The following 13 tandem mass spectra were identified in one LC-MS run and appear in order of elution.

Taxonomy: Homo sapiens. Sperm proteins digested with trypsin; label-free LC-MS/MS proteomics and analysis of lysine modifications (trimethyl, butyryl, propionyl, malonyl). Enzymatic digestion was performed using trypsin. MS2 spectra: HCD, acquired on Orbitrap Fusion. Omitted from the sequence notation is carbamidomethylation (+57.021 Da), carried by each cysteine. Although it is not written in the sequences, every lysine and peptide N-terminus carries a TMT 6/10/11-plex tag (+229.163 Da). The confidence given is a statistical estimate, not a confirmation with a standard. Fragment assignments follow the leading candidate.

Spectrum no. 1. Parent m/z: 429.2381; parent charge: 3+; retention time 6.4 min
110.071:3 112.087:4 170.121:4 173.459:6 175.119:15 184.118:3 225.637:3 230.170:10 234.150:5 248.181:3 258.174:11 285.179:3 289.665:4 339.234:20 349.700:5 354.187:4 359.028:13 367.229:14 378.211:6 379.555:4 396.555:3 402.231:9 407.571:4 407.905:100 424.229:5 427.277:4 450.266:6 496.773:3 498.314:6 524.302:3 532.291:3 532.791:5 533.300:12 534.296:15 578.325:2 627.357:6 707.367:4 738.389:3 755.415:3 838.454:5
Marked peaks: y(1) +R at 175.119; y(4)++ +ALR at 258.174; b(1) +H at 367.229; b(1)++ at 184.118; y(3)-NH3 at 427.277; y(4)-NH3 at 498.314; y(5)-NH3 at 627.357; y(6)-NH3 at 755.415; y(6)-NH3++ at 378.211; b(2)-CH4SO at 450.266; b(3)-CH4SO at 578.325; b(4)-CH4SO at 707.367; a(1) at 339.234; prec-CH4SO+++ at 407.905; immonium H at 110.071; immonium R-NH3 at 112.087; tag ion at 230.170
Interpretation: HM(+15.99)QEALRR - 90%

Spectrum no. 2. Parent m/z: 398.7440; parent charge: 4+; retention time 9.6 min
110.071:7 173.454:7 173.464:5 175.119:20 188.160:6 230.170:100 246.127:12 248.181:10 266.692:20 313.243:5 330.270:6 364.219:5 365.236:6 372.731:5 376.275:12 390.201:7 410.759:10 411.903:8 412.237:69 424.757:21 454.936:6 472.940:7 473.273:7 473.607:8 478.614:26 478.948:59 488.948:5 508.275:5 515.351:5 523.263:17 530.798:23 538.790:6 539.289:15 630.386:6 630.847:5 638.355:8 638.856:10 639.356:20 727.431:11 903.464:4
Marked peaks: y(1) +K at 376.275; y(2)++ +R at 266.692; y(4)++ +PD at 372.731; b(1) +C at 390.201; b(3)++ +TK at 424.757; b(5)++ +PD at 530.798; y(2)-NH3 at 515.351; y(4)-NH3 at 727.431; y(4)-NH3++ at 364.219; tag ion at 230.170
Interpretation: CTKPDRK - 99%

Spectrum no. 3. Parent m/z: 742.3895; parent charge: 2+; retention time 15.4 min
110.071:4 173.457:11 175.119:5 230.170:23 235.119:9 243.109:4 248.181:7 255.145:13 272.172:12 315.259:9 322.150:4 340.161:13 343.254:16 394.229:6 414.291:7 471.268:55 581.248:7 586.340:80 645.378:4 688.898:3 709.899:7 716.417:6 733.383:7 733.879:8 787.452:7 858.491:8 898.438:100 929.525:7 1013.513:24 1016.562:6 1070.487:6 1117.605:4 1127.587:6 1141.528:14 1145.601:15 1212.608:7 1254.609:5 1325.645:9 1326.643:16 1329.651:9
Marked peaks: y(1) +R at 175.119; y(2) +P at 272.172; y(5) +GAA at 471.268; y(10) at 898.438; y(12) +GD at 1070.487; y(13) +A at 1141.528; b(1) +L at 343.254; b(2) +A at 414.291; b(4) +GD at 586.340; b(9) at 1013.513; b(12) +GAA at 1212.608; y(2)-NH3 at 255.145; a(1) at 315.259; prec-H2O++ at 733.383; prec-NH3++ at 733.879; tag ion at 230.170
Interpretation: LAGDPSAGDGAAPR - 90%

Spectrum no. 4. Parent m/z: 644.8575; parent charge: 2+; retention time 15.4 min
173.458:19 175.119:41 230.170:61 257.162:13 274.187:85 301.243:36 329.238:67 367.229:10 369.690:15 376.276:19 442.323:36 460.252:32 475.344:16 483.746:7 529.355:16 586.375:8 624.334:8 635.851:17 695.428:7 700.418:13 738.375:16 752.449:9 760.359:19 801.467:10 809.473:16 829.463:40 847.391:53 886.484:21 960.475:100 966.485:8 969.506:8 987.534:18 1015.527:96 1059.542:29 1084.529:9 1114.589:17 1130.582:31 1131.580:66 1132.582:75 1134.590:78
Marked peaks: y(1) +R at 175.119; y(2) +V at 274.187; y(4) +GE at 460.252; y(8) at 760.359; y(9) +S at 847.391; y(10) +I at 960.475; b(1) +V at 329.238; b(2) +I at 442.323; b(3) +S at 529.355; b(4) +G at 586.375; b(6) +GG at 700.418; b(7) +E at 829.463; b(8) +G at 886.484; b(9) +E at 1015.527; b(10) +V at 1114.589; y(2)-NH3 at 257.162; a(1) at 301.243; a(7) at 801.467; a(9) at 987.534; prec-H2O++ at 635.851; tag ion at 230.170
Interpretation: VISGGGEGEVR - 99%

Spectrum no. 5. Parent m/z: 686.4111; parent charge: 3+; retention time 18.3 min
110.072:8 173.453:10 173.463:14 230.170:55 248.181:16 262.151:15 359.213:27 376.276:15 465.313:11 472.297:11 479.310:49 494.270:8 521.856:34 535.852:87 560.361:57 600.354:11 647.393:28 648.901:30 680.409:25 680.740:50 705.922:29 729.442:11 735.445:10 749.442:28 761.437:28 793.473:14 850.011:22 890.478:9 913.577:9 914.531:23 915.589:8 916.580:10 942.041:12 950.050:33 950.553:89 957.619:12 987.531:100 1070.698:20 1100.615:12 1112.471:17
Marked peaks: y(1) +K at 376.276; y(3) +PS at 560.361; y(4) +S at 647.393; y(5) +N at 761.437; y(6) +E at 890.478; y(7) +P at 987.531; y(7)++ at 494.270; y(8) +L at 1100.615; y(9)++ +K at 729.442; y(10)++ +Q at 793.473; y(11)++ +I at 850.011; b(1) +E at 359.213; b(2) +I at 472.297; b(3) +Q at 600.354; b(4) +K at 957.619; b(4)++ at 479.310; b(5) +L at 1070.698; b(5)++ at 535.852; b(7)++ +PE at 648.901; b(8)++ +N at 705.922; b(9)++ +S at 749.442; prec-H2O+++ at 680.409; prec-NH3+++ at 680.740; tag ion at 230.170
Interpretation: EIQKLPENSPSK - 99%

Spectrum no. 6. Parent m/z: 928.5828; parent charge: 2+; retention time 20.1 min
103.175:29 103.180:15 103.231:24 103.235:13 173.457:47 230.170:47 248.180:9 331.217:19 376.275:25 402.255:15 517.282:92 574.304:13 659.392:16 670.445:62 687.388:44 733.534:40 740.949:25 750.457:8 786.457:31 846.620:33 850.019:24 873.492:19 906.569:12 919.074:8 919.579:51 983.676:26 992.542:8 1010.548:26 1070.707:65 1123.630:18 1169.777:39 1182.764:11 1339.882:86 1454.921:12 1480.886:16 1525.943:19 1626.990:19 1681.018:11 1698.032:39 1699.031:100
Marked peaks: y(1) +K at 376.275; y(2) +K at 733.534; y(3) +L at 846.620; y(4) +H at 983.676; y(5) +S at 1070.707; y(6) +V at 1169.777; y(8) +GI at 1339.882; y(8)++ at 670.445; y(9) +D at 1454.921; y(10) +A at 1525.943; b(1) +T at 331.217; b(2) +A at 402.255; b(3) +D at 517.282; b(4) +G at 574.304; b(5) +I at 687.388; b(6) +V at 786.457; b(7) +S at 873.492; b(8) +H at 1010.548; b(9) +L at 1123.630; b(10) +K at 1480.886; b(10)++ at 740.949; b(8)-H2O at 992.542; a(5) at 659.392; prec-H2O++ at 919.579; tag ion at 230.170
Interpretation: TADGIVSHLKK - 99%

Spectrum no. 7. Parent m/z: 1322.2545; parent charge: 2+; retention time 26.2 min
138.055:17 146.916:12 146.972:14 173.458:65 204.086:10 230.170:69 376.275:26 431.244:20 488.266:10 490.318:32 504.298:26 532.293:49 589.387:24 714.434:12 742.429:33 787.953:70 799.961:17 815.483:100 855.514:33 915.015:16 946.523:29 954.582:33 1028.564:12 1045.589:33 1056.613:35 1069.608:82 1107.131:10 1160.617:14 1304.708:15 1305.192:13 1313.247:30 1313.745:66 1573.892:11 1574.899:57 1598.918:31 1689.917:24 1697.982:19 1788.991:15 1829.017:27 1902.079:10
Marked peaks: y(1) +K at 376.275; y(2) +N at 490.318; y(3) +V at 589.387; y(5) +PE at 815.483; y(6) +M at 946.523; y(7) +V at 1045.589; y(8) +D at 1160.617; y(10) +GK at 1574.899; y(10)++ at 787.953; y(11) +D at 1689.917; y(12) +V at 1788.991; y(13) +L at 1902.079; y(15)++ +PI at 1056.613; y(16)++ +T at 1107.131; b(2) +SN at 431.244; b(3) +T at 532.293; b(5) +PI at 742.429; b(6) +L at 855.514; b(7) +V at 954.582; b(8) +D at 1069.608; b(11) +GKD at 1598.918; b(11)++ at 799.961; b(12) +V at 1697.982; b(13) +M at 1829.017; b(13)++ at 915.015; y(7)-NH3 at 1028.564; a(3) at 504.298; a(5) at 714.434; prec-H2O++ at 1313.247; prec-NH3++ at 1313.745; tag ion at 230.170
Interpretation: SNTPILVDGKDVMPEVNK - 99%

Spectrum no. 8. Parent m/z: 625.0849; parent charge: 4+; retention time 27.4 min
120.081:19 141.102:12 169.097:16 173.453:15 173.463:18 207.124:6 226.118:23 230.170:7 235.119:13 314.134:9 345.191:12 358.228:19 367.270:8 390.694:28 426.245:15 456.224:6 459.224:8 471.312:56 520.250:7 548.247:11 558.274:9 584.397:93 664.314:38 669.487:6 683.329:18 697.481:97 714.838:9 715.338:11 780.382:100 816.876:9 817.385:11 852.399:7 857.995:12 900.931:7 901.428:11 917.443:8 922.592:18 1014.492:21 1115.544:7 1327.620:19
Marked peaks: y(4) at 426.245; y(6) +PC at 683.329; y(7) +P at 780.382; y(7)++ at 390.694; y(8) +H at 917.443; y(8)++ at 459.224; y(9) +P at 1014.492; y(10) +T at 1115.544; y(10)++ at 558.274; y(12) +PD at 1327.620; y(12)++ at 664.314; y(13)++ +T at 714.838; y(15)++ +GF at 816.876; y(16)++ +A at 852.399; y(17)++ +P at 900.931; b(1) +Q at 358.228; b(2) +I at 471.312; b(3) +L at 584.397; b(4) +L at 697.481; b(7) +PAG at 922.592; a(4) at 669.487; internal PA-CO at 141.102; internal PA at 169.097; internal PH-CO at 207.124; internal PAG at 226.118; internal PH at 235.119; internal TPD at 314.134; internal PDTPH at 548.247; immonium F at 120.081; tag ion at 230.170; y(13)++ iso1 at 715.338; y(15)++ iso1 at 817.385; y(17)++ iso1 at 901.428
Interpretation: QILLPAGFTPDTPHPPCPPGR - 99%

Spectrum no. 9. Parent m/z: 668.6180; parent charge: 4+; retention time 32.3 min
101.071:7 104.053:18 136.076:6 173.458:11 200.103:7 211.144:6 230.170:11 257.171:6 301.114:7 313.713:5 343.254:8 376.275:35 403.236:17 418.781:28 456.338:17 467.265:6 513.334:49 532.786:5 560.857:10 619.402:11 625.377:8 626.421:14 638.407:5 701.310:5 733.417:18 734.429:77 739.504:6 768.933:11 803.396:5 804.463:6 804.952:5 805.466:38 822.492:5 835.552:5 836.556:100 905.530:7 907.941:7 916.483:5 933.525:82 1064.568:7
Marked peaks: y(1) +K at 376.275; y(2) +H at 513.334; y(2)++ at 257.171; y(3) +I at 626.421; y(3)++ at 313.713; y(4) +L at 739.504; y(5) +P at 836.556; y(5)++ at 418.781; y(8)++ +GNI at 560.857; y(9)++ +E at 625.377; y(11)++ +SE at 733.417; y(12)++ +A at 768.933; b(1) +I at 343.254; b(2) +L at 456.338; b(3) +Y at 619.402; b(4) +D at 734.429; b(5) +A at 805.466; b(6) +Q at 933.525; b(7) +M at 1064.568; a(6) at 905.530; internal AQ at 200.103; internal IP at 211.144; internal EGN at 301.114; immonium Q at 101.071; immonium M at 104.053; immonium Y at 136.076; tag ion at 230.170
Interpretation: ILYDAQMAASEEGNIPLIHK - 99%

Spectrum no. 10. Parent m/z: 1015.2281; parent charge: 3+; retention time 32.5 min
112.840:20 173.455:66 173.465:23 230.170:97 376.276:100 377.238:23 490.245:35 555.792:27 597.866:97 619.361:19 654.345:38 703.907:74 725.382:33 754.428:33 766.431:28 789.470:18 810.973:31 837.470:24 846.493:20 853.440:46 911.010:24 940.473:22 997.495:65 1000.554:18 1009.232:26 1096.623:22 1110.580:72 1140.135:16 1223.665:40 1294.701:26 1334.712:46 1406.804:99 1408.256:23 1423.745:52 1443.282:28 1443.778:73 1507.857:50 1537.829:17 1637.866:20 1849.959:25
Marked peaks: y(1) +K at 376.276; y(3) +QD at 619.361; y(4) +F at 766.431; y(5) +A at 837.470; y(6)++ +K at 597.866; y(8) +PD at 1406.804; y(8)++ at 703.907; y(9) +T at 1507.857; y(9)++ at 754.428; y(10)++ +I at 810.973; y(12)++ +AE at 911.010; b(1) +F at 377.238; b(4) +GGY at 654.345; b(5) +A at 725.382; b(6) +Q at 853.440; b(7) +S at 940.473; b(8) +G at 997.495; b(9) +L at 1110.580; b(10) +L at 1223.665; b(11) +A at 1294.701; b(12) +E at 1423.745; b(14) +IT at 1637.866; b(16) +PD at 1849.959; b(21)++ at 1334.712; prec-H2O+++ at 1009.232; tag ion at 230.170
Interpretation: FGGYAQSGLLAEITPDKAFQDK - 99%

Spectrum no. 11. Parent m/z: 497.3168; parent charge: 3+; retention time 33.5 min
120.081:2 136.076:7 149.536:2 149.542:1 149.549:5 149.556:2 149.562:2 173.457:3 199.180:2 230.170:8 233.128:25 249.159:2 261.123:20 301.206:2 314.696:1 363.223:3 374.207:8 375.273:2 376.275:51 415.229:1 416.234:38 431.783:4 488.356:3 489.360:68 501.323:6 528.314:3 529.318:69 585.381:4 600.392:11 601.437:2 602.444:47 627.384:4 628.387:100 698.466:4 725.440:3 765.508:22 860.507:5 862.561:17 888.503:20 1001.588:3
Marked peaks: y(1) +K at 376.275; y(2) +L at 489.360; y(3) +L at 602.444; y(4) +Y at 765.508; y(5) +P at 862.561; y(5)++ at 431.783; b(1) +A at 301.206; b(2) +D at 416.234; b(3) +L at 529.318; b(4) +V at 628.387; b(5) +P at 725.440; b(6) +Y at 888.503; b(7) +L at 1001.588; a(3) at 501.323; a(4) at 600.392; a(6) at 860.507; internal PY-CO at 233.128; internal PY at 261.123; internal PYL at 374.207; immonium Y at 136.076; tag ion at 230.170
Interpretation: ADLVPYLLK - 99%

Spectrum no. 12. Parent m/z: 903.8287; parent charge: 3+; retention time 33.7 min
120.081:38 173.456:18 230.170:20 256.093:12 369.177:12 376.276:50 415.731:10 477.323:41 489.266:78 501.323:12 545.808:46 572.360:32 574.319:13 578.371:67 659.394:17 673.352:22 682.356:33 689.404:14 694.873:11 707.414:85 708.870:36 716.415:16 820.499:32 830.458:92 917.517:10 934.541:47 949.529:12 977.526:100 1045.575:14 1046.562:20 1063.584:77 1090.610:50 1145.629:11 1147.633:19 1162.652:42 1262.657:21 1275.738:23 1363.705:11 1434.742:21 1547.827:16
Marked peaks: y(1) +K at 376.276; y(2) +T at 477.323; y(3) +T at 578.371; y(4) +E at 707.414; y(5) +L at 820.499; y(6) +N at 934.541; y(7) +E at 1063.584; y(8) +V at 1162.652; y(9) +L at 1275.738; b(3) +LSA at 501.323; b(4) +A at 572.360; b(5) +S at 659.394; b(6) +G at 716.415; b(7) +N at 830.458; b(8) +F at 977.526; b(9) +L at 1090.610; b(10) +G at 1147.633; b(11) +D at 1262.657; b(12) +T at 1363.705; b(13) +A at 1434.742; b(14) +L at 1547.827; y(4)-H2O at 689.404; y(6)-NH3 at 917.517; y(7)-H2O at 1045.575; y(7)-NH3 at 1046.562; y(8)-NH3 at 1145.629; a(8) at 949.529; immonium F at 120.081; tag ion at 230.170
Interpretation: LSAASGNFLGDTALVENLETTK - 99%

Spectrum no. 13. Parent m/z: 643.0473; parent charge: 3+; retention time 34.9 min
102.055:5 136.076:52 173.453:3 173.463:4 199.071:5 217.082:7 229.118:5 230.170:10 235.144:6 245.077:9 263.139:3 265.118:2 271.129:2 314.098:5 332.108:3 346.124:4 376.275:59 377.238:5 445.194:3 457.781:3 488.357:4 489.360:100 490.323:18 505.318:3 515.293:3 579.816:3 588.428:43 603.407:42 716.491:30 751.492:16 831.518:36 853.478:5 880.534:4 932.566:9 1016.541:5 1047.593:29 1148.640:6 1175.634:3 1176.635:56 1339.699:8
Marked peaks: y(1) +K at 376.275; y(2) +L at 489.360; y(3) +V at 588.428; y(4) +Y at 751.492; y(5) +E at 880.534; b(1) +F at 377.238; b(2) +I at 490.323; b(3) +I at 603.407; b(4) +L at 716.491; b(5) +D at 831.518; b(6) +T at 932.566; b(7) +D at 1047.593; b(8) +E at 1176.635; b(9) +Y at 1339.699; a(8) at 1148.640; internal DT-H2O at 199.071; internal DT at 217.082; internal LD at 229.118; internal YV-CO at 235.144; internal DE at 245.077; internal YV at 263.139; internal DTD-H2O at 314.098; internal DTD at 332.108; internal TDE at 346.124; internal LDTD at 445.194; immonium E at 102.055; immonium Y at 136.076; tag ion at 230.170
Interpretation: FIILDTDEYVLK - 99%